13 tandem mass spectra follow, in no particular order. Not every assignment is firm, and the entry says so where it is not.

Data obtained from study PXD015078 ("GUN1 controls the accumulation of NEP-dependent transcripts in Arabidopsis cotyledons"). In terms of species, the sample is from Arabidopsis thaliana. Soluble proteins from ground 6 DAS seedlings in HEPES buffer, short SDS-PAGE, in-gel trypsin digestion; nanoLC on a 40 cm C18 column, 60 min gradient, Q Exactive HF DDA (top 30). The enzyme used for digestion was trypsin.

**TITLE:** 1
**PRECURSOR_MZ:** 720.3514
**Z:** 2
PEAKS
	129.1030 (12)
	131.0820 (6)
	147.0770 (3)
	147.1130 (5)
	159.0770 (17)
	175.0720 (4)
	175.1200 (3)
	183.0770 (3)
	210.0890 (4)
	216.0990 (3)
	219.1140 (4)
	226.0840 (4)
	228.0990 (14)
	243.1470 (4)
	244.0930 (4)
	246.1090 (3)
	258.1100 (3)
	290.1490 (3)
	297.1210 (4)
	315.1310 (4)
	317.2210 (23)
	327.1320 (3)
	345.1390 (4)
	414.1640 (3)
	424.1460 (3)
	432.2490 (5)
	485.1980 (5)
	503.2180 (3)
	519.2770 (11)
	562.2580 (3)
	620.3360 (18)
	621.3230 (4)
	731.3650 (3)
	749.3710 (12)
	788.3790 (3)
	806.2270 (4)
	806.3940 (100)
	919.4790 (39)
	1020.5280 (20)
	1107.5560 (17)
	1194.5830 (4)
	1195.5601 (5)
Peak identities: 806.3940 -> y8, 919.4790 -> y9, 317.2210 -> y3, 1020.5280 -> y10, 620.3360 -> y6, 1107.5560 -> y11, 159.0770 -> b2, 228.0990 -> b3-H2O, 129.1030 -> y1-H2O, 749.3710 -> y7, 519.2770 -> y5, 131.0820 -> a2, 432.2490 -> y4, 147.1130 -> y1, 315.1310 -> b4-H2O, 1194.5830 -> y12, 175.0720 -> internal SS, 246.1090 -> b3, 731.3650 -> y7-H2O, 503.2180 -> b6-H2O, 788.3790 -> y8-H2O, 147.0770 -> internal SS-CO
ID: ASSSSTIGETSDGLK
P(correct): 99%
Share of listed intensity explained: 82%
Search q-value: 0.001
Precursor neutral mass: 1438.688 Da
Stretches of unproven order: A1-S2, G13-L14

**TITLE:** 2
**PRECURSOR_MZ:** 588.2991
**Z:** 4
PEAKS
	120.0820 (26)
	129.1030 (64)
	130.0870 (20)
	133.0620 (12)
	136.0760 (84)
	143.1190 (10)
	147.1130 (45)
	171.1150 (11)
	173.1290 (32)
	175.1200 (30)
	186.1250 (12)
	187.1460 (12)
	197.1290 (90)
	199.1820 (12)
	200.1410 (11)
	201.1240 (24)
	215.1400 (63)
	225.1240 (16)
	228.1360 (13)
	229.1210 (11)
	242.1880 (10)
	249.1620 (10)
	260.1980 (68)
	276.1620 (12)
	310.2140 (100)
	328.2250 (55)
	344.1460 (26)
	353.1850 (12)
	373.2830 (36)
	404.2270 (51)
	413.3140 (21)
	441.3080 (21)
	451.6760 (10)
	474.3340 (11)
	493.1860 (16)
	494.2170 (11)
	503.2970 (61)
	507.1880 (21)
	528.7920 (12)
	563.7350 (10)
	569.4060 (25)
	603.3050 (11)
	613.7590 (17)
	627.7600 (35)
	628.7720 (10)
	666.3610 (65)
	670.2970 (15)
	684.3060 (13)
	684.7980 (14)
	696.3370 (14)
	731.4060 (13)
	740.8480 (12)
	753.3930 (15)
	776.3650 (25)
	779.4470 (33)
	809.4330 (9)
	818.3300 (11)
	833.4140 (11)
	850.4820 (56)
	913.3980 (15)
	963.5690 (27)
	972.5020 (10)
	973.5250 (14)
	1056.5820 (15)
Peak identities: 136.0760 -> imm(Y), 666.3610 -> y5, 215.1400 -> a2, 503.2970 -> y4, 850.4820 -> y7, 404.2270 -> y3, 627.7600 -> b11-H2O²⁺, 779.4470 -> y6, 175.1200 -> y1, 963.5690 -> y8, 776.3650 -> b14-H2O²⁺, 225.1240 -> b2-H2O, 684.7980 -> b12-NH3²⁺, 684.3060 -> b12-H2O²⁺, 353.1850 -> b3-H2O, 740.8480 -> b13-H2O²⁺
ID: ELQSEC(+57.02)GHHGHILALYVQTR as its M+2 isotope
P(correct): 90%
Share of listed intensity explained: 36%
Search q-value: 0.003
Precursor neutral mass: 2349.167 Da (M+2 peak)
Stretches of unproven order: E1-I12, Q18-T19

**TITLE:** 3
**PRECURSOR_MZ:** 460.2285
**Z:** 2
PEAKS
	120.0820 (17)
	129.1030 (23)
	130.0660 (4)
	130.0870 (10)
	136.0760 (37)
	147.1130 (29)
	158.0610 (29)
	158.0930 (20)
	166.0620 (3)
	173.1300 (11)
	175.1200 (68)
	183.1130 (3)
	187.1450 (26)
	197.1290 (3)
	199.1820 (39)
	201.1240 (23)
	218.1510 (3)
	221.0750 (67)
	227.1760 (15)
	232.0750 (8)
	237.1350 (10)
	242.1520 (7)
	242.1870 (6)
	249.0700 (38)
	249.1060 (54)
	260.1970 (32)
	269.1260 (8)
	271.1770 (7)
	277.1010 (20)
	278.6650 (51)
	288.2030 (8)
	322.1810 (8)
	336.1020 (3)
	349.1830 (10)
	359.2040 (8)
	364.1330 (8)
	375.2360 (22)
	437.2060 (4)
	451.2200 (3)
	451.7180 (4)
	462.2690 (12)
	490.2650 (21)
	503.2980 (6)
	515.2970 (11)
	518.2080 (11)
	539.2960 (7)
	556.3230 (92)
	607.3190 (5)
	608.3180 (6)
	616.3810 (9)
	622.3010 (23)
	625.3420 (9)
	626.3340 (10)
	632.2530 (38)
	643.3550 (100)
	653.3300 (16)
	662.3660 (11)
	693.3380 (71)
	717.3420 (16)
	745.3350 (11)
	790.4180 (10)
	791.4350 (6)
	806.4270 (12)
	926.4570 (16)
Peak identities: no assignments
ID: unknown
Precursor neutral mass: 918.442 Da

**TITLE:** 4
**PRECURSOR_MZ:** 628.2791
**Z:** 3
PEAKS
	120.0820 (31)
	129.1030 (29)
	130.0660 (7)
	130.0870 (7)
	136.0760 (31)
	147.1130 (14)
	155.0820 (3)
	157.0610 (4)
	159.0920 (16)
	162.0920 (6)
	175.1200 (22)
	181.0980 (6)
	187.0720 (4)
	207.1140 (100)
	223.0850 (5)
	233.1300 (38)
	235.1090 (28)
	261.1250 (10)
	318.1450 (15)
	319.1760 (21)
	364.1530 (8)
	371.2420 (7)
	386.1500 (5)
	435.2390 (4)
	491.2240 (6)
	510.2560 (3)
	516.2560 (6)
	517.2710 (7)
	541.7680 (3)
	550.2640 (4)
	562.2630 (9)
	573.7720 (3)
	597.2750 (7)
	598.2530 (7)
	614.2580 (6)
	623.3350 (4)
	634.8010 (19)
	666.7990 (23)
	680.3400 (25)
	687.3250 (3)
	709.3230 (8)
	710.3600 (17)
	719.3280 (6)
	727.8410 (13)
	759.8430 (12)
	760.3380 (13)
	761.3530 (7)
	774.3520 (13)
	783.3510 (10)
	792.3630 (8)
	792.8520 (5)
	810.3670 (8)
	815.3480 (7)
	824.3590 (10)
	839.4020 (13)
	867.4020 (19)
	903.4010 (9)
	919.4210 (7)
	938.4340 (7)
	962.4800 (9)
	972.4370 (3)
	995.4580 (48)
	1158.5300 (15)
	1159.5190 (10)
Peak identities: 207.1140 -> a2, 120.0820 -> imm(F), 235.1090 -> b2, 666.7990 -> y11²⁺, 175.1200 -> y1, 634.8010 -> y11-CH4SO²⁺, 710.3600 -> y6-CH4SO, 159.0920 -> imm(W), 727.8410 -> y12-CH4SO²⁺, 839.4020 -> y7-CH4SO, 774.3520 -> y6, 760.3380 -> y12²⁺ iso1, 759.8430 -> y12²⁺, 824.3590 -> y13²⁺, 903.4010 -> y7, 792.3630 -> y13-CH4SO²⁺, 364.1530 -> b3, 371.2420 -> y3-CH4SO, 598.2530 -> b10²⁺, 815.3480 -> y13-H2O²⁺, 516.2560 -> y8²⁺, 435.2390 -> y3, 550.2640 -> y4, 687.3250 -> y5, 573.7720 -> y9²⁺, 541.7680 -> y9-CH4SO²⁺
ID: SFEWGEDKESHDM(+15.99)LR as its M+1 isotope
P(correct): 99%
Share of listed intensity explained: 48%
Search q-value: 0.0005
Precursor neutral mass: 1881.815 Da (M+1 peak)
Stretches of unproven order: S1-F2, G5-E6, M13-L14

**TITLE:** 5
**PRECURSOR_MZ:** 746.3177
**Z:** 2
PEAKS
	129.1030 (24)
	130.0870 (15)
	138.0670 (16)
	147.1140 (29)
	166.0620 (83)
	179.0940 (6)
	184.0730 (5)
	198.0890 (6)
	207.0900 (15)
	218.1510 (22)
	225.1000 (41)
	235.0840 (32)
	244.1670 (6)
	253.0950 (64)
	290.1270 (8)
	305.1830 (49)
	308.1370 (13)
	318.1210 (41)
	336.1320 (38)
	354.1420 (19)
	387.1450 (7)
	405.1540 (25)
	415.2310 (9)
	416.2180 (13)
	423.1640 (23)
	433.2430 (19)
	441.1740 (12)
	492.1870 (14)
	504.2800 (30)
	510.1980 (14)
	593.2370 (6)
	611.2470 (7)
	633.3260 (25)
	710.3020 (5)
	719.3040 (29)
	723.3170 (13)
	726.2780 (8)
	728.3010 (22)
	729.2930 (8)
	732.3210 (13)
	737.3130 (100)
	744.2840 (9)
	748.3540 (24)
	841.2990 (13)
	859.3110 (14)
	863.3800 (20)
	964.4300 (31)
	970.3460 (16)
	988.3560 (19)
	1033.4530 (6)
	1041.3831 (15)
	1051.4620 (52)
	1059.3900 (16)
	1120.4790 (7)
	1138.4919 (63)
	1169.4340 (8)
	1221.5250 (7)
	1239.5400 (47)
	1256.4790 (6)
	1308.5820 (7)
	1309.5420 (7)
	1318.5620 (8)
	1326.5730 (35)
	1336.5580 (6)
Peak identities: 737.3130 -> parent-H2O²⁺, 166.0620 -> b1, 253.0950 -> b2, 1138.4919 -> y11, 1051.4620 -> y10, 305.1830 -> y3, 1239.5400 -> y12, 225.1000 -> a2, 336.1320 -> b3-H2O, 1326.5730 -> y13, 235.0840 -> b2-H2O, 964.4300 -> y9, 504.2800 -> y5, 147.1140 -> y1, 633.3260 -> y6, 129.1030 -> y1-H2O, 748.3540 -> y7, 423.1640 -> b4-H2O, 218.1510 -> y2, 863.3800 -> y8, 433.2430 -> y4, 354.1420 -> b3, 988.3560 -> b9, 970.3460 -> b9-H2O, 138.0670 -> a1, 1059.3900 -> b10, 130.0870 -> y1-NH3, 1041.3831 -> b10-H2O, 510.1980 -> b5-H2O, 859.3110 -> b8, 841.2990 -> b8-H2O, 416.2180 -> y4-NH3, 441.1740 -> b4, 744.2840 -> b7, 415.2310 -> y4-H2O, 726.2780 -> b7-H2O, 1169.4340 -> b11-H2O, 1221.5250 -> y12-H2O, 1309.5420 -> y13-NH3, 1120.4790 -> y11-H2O, 611.2470 -> b6-H2O, 1033.4530 -> y10-H2O, 1256.4790 -> b12-H2O
ID: (+27.99)-HSTSSTDDEAQSAK
P(correct): 90%
Share of listed intensity explained: 81%
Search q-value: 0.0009
Precursor neutral mass: 1490.621 Da
Stretches of unproven order: none

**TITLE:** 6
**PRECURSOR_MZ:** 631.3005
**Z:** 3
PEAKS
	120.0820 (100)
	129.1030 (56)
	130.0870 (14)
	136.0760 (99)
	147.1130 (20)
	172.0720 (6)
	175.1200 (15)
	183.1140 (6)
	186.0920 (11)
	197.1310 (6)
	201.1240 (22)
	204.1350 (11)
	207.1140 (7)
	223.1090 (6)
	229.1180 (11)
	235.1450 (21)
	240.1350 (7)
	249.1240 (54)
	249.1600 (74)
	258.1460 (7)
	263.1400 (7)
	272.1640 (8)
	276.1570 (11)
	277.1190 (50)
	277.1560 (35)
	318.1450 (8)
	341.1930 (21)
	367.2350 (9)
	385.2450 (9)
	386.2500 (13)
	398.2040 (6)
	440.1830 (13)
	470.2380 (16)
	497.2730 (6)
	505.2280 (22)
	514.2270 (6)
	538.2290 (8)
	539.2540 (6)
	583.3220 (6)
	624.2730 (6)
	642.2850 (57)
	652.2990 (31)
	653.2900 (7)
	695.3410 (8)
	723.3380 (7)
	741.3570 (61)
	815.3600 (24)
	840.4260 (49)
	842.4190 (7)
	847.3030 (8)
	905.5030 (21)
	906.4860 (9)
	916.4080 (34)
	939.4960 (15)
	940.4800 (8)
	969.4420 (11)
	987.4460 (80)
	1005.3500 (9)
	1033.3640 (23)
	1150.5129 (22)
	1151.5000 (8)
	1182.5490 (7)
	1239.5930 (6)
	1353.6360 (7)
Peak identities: 120.0820 -> imm(F), 136.0760 -> imm(Y), 741.3570 -> y7, 642.2850 -> y6, 129.1030 -> y1-H2O, 249.1240 -> a2, 277.1190 -> b2, 840.4260 -> y8, 341.1930 -> y3, 235.1450 -> internal YV-CO, 147.1130 -> y1, 470.2380 -> y4, 939.4960 -> y9, 130.0870 -> y1-NH3, 440.1830 -> b3, 204.1350 -> y2, 653.2900 -> b5, 263.1400 -> internal YV, 1353.6360 -> y13, 723.3380 -> y7-H2O, 539.2540 -> b4, 624.2730 -> y6-H2O, 1239.5930 -> y12, 172.0720 -> internal NG
ID: FEYVNGS(+27.99)QVVVGDEHGK
P(correct): 85%
Share of listed intensity explained: 53%
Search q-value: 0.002
Precursor neutral mass: 1890.880 Da
Stretches of unproven order: F1-E2, G6-Q8, G12-D13

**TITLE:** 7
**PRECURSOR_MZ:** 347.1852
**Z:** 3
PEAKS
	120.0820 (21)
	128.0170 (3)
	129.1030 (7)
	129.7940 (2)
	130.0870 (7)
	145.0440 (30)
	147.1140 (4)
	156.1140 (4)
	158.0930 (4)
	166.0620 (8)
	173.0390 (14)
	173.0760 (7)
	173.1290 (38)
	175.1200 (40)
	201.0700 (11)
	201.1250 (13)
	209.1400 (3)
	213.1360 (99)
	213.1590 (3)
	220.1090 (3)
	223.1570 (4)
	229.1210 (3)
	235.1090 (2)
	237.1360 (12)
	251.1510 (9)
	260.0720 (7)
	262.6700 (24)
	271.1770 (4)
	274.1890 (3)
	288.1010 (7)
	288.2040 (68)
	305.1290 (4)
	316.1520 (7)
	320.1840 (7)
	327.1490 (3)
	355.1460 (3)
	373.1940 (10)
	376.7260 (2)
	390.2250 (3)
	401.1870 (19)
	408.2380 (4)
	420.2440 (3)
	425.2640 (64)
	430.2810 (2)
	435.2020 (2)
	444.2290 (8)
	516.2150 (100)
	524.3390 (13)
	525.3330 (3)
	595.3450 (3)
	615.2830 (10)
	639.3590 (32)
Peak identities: 516.2150 -> b5, 213.1360 -> y3²⁺, 288.2040 -> y2, 425.2640 -> y3, 175.1200 -> y1, 639.3590 -> y5, 262.6700 -> y4²⁺, 401.1870 -> b4, 201.1250 -> internal ID-CO, 237.1360 -> internal VH, 201.0700 -> b2-H2O, 615.2830 -> b6, 373.1940 -> a4, 251.1510 -> internal HL, 320.1840 -> y5²⁺, 288.1010 -> b3, 158.0930 -> y1-NH3, 271.1770 -> y2-NH3, 223.1570 -> internal HL-CO, 408.2380 -> y3-NH3, 209.1400 -> internal VH-CO, 229.1210 -> internal ID, 376.7260 -> y6²⁺
ID: M(+15.99)AS(-18.01)IDVHLR
P(correct): 40%
Precursor neutral mass: 1038.534 Da

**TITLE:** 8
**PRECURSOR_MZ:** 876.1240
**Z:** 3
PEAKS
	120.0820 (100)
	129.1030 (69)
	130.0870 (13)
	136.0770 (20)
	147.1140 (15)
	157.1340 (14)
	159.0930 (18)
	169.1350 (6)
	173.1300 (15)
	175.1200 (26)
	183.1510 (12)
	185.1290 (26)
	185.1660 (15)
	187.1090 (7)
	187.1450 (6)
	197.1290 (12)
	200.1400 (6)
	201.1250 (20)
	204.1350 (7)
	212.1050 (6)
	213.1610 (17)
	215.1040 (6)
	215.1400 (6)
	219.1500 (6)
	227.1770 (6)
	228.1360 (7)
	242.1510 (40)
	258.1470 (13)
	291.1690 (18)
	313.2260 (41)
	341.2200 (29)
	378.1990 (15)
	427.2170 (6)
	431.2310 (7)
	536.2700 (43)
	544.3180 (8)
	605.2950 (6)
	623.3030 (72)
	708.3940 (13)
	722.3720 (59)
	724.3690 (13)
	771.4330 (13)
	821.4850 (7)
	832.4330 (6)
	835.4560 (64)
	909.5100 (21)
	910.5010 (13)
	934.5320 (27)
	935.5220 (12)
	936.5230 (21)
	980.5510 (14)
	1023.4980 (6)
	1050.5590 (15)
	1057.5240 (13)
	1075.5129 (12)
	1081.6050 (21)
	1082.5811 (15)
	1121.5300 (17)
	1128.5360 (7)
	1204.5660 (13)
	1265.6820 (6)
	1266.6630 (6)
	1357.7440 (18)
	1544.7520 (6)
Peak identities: 120.0820 -> imm(F), 623.3030 -> y7, 129.1030 -> y1-H2O, 835.4560 -> y9, 722.3720 -> y8, 536.2700 -> y6, 313.2260 -> a4, 242.1510 -> b3, 341.2200 -> b4, 934.5320 -> y10, 185.1290 -> b2, 1081.6050 -> y11, 201.1250 -> internal LS, 136.0770 -> imm(Y), 291.1690 -> y3, 213.1610 -> internal VL, 173.1300 -> internal LS-CO, 378.1990 -> y4, 147.1140 -> y1, 185.1660 -> internal VL-CO, 157.1340 -> a2, 130.0870 -> y1-NH3, 197.1290 -> internal VP, 544.3180 -> internal PVYAL, 431.2310 -> internal PVYA, 204.1350 -> y2, 228.1360 -> internal AGV, 187.1090 -> y2-NH3, 605.2950 -> y7-H2O, 169.1350 -> internal VP-CO, 1544.7520 -> b15
ID: LAGVPVYALSNSNEEFVLVSGTSSGK as its M+1 isotope
P(correct): 98%
Share of listed intensity explained: 68%
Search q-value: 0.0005
Precursor neutral mass: 2625.350 Da (M+1 peak)
Stretches of unproven order: L1-A2, P5-E15, G21-T22

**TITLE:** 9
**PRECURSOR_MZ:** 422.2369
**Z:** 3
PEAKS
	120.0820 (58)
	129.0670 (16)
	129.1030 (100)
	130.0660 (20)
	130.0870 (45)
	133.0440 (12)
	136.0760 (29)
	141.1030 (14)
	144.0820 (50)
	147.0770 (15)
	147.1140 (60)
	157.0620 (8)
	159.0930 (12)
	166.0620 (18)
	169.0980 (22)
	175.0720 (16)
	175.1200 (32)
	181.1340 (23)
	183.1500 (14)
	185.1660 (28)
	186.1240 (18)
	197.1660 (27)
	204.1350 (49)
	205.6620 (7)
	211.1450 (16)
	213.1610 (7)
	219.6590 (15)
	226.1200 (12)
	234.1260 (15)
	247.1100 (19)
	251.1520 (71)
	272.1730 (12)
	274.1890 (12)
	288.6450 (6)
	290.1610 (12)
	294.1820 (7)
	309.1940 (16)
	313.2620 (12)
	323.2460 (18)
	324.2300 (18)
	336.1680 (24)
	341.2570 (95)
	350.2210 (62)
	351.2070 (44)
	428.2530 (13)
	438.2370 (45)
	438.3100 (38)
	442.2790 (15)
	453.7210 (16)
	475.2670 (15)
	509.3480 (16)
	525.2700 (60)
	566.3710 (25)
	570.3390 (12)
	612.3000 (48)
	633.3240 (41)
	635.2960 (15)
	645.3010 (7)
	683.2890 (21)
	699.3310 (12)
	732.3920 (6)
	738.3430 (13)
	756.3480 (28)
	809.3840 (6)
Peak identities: 129.1030 -> y1-H2O, 341.2570 -> b3, 525.2700 -> y5, 147.1140 -> y1, 120.0820 -> imm(F), 204.1350 -> y2, 612.3000 -> y6, 438.2370 -> y4, 130.0870 -> y1-NH3, 351.2070 -> y3, 438.3100 -> b4, 185.1660 -> internal VI-CO, 756.3480 -> y8, 566.3710 -> b6, 169.0980 -> internal PA, 186.1240 -> y2-H2O, 324.2300 -> b3-NH3, 323.2460 -> b3-H2O, 211.1450 -> b2-NH3, 453.7210 -> y10-H2O²⁺, 129.0670 -> internal AG, 509.3480 -> b5, 175.0720 -> internal SS, 147.0770 -> internal SS-CO, 219.6590 -> b4²⁺, 141.1030 -> internal PA-CO, 738.3430 -> y8-H2O, 699.3310 -> y7, 226.1200 -> internal PAG, 313.2620 -> a3, 157.0620 -> internal SS-H2O, 213.1610 -> internal VI, 809.3840 -> y9-H2O
ID: KVIPAGSSSSFGK
P(correct): 99%
Share of listed intensity explained: 61%
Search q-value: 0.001
Precursor neutral mass: 1263.689 Da
Stretches of unproven order: K1-I3

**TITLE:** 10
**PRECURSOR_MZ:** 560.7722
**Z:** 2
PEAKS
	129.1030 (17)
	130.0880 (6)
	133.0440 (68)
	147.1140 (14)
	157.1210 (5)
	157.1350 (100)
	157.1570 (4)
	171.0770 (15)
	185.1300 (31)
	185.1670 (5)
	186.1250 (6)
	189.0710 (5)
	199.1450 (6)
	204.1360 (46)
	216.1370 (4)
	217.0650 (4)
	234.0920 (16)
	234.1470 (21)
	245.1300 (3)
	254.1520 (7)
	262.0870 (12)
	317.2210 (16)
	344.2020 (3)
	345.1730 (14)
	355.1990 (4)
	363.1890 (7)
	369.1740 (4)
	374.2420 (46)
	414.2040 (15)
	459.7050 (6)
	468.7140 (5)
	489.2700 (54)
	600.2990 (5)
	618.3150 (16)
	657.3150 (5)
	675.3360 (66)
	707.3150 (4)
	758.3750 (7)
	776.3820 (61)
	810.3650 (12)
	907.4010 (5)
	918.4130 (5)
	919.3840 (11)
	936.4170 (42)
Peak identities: 157.1350 -> a2, 133.0440 -> imm(C(cam)), 675.3360 -> y7, 776.3820 -> y8, 489.2700 -> y5, 204.1360 -> y2, 374.2420 -> y4, 936.4170 -> y9, 185.1300 -> b2, 129.1030 -> y1-H2O, 317.2210 -> y3, 234.0920 -> internal C(+57.02)T-CO, 618.3150 -> y6, 147.1140 -> y1, 262.0870 -> internal C(+57.02)T, 919.3840 -> y9-NH3, 758.3750 -> y8-H2O, 186.1250 -> y2-H2O, 459.7050 -> y9-H2O²⁺, 130.0880 -> y1-NH3, 918.4130 -> y9-H2O, 468.7140 -> y9²⁺, 600.2990 -> y6-H2O
ID: ALC(+57.02)TGEN(+0.98)GIGK
P(correct): 99%
Share of listed intensity explained: 81%
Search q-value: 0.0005
Precursor neutral mass: 1119.530 Da
Stretches of unproven order: A1-L2

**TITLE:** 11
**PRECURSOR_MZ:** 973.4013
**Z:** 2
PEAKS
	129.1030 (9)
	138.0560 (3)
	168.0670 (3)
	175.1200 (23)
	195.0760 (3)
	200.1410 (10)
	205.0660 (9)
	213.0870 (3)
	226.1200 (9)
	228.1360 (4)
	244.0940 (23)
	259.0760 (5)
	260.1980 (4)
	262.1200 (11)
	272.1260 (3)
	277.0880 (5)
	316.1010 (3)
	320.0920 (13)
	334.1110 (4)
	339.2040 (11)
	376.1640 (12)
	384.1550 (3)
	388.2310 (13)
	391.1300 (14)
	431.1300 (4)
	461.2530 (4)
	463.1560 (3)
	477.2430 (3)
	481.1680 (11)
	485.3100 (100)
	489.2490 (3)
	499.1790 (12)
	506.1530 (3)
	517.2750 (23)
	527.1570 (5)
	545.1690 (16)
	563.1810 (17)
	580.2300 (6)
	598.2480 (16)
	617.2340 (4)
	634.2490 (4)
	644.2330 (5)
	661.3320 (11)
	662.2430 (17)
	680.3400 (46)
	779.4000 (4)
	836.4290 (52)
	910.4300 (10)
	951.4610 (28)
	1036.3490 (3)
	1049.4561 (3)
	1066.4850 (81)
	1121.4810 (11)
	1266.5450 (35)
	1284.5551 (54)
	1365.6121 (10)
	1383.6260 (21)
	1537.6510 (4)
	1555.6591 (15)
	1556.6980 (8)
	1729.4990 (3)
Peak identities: 1066.4850 -> y9, 1284.5551 -> y10, 836.4290 -> y7, 680.3400 -> y5, 1266.5450 -> y10-H2O, 951.4610 -> y8, 244.0940 -> b3, 175.1200 -> y1, 517.2750 -> y4, 1383.6260 -> y11, 662.2430 -> b7, 563.1810 -> b6, 598.2480 -> b7-CH4SO, 545.1690 -> b6-H2O, 391.1300 -> b4, 320.0920 -> internal M(+15.99)GD, 388.2310 -> y3, 499.1790 -> b6-CH4SO, 1365.6121 -> y11-H2O, 205.0660 -> internal M(+15.99)G, 277.0880 -> internal EM(+15.99), 644.2330 -> b7-H2O, 259.0760 -> internal EM(+15.99)-H2O, 1537.6510 -> y13-H2O, 634.2490 -> a7, 334.1110 -> internal GEM(+15.99), 1049.4561 -> y9-NH3, 384.1550 -> b5-CH4SO, 506.1530 -> internal W(+31.99)DDG, 272.1260 -> internal GDV
ID: GGEM(+15.99)GDVW(+31.99)DDGVYENVR
P(correct): 90%
Share of listed intensity explained: 66%
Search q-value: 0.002
Precursor neutral mass: 1944.788 Da
Stretches of unproven order: G1-E3, G5-D6, G11-V12, N15-V16

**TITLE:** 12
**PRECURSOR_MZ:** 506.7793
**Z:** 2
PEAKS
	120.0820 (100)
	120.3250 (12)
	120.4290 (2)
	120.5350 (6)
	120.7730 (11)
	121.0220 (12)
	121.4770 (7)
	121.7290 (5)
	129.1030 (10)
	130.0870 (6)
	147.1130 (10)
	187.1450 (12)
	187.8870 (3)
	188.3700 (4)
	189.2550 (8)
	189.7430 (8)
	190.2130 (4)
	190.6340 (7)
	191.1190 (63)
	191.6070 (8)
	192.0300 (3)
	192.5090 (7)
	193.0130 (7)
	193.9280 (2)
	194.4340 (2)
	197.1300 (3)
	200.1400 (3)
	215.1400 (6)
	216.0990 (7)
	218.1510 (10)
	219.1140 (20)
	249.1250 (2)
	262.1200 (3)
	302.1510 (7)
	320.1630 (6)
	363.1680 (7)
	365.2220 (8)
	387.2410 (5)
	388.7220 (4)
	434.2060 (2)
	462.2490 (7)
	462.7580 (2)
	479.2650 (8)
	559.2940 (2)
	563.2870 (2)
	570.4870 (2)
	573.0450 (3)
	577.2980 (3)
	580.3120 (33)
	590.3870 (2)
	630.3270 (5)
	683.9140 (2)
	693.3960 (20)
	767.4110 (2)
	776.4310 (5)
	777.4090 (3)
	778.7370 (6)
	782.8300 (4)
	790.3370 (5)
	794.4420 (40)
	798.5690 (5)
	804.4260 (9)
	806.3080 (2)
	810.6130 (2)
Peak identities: 120.0820 -> imm(F), 191.1190 -> a2, 794.4420 -> y7, 580.3120 -> y5, 693.3960 -> y6, 219.1140 -> b2, 187.1450 -> internal TL-CO, 218.1510 -> y2, 147.1130 -> y1, 129.1030 -> y1-H2O, 479.2650 -> y4, 365.2220 -> y3, 216.0990 -> internal TN, 462.2490 -> y8-H2O²⁺, 302.1510 -> b3-H2O, 363.1680 -> internal TNF, 130.0870 -> y1-NH3, 215.1400 -> internal TL, 320.1630 -> b3, 776.4310 -> y7-H2O, 630.3270 -> b6-H2O, 388.7220 -> y7-H2O²⁺, 777.4090 -> y7-NH3, 197.1300 -> internal TL-H2O, 200.1400 -> y2-H2O, 262.1200 -> internal NF, 434.2060 -> internal TNFA, 249.1250 -> internal FT, 563.2870 -> y5-NH3
ID: AFTLTNFAK
P(correct): 99%
Share of listed intensity explained: 70%
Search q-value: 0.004
Precursor neutral mass: 1011.544 Da
Stretches of unproven order: A1-F2

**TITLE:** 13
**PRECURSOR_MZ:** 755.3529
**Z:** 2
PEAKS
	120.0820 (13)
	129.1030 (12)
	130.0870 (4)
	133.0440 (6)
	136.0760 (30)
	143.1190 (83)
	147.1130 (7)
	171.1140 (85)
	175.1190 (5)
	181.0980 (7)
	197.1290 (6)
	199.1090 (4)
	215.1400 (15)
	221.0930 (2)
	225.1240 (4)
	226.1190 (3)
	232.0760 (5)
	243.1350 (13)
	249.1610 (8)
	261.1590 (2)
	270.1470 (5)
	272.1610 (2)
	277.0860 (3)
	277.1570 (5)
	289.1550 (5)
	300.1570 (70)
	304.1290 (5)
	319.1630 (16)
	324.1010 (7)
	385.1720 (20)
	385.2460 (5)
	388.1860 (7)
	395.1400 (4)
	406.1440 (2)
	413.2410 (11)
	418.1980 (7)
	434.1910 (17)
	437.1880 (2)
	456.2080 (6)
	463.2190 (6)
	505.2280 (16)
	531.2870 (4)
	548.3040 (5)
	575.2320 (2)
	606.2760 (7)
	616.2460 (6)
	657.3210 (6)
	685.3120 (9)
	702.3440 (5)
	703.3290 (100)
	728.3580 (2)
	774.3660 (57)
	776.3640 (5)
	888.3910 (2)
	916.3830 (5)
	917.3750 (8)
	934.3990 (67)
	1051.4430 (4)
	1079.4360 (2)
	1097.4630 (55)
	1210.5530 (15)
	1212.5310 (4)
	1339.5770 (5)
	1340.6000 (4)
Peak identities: 703.3290 -> y7, 171.1140 -> b2, 143.1190 -> a2, 300.1570 -> b3, 934.3990 -> y9, 774.3660 -> y8, 1097.4630 -> y10, 136.0760 -> imm(Y), 385.1720 -> internal PTAD, 434.1910 -> y4, 319.1630 -> y3, 505.2280 -> y5, 1210.5530 -> y11, 215.1400 -> internal IE-CO, 243.1350 -> internal IE, 129.1030 -> y1-H2O, 413.2410 -> b4, 685.3120 -> y7-H2O, 249.1610 -> internal LY-CO, 917.3750 -> y9-NH3, 606.2760 -> y6, 181.0980 -> internal PT-H2O, 147.1130 -> y1, 324.1010 -> internal YC(+57.02), 133.0440 -> imm(C(cam)), 277.1570 -> internal LY, 232.0760 -> internal C(+57.02)A, 385.2460 -> a4, 270.1470 -> internal APT, 916.3830 -> y9-H2O, 395.1400 -> internal YC(+57.02)A, 130.0870 -> y1-NH3, 199.1090 -> internal PT, 225.1240 -> internal IE-H2O, 272.1610 -> a3, 437.1880 -> internal LYC(+57.02)
ID: GIELYC(+57.02)APTADGS(+27.99)K
P(correct): 90%
Share of listed intensity explained: 86%
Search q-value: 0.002
Precursor neutral mass: 1508.691 Da
Stretches of unproven order: G1-I2, G12-S13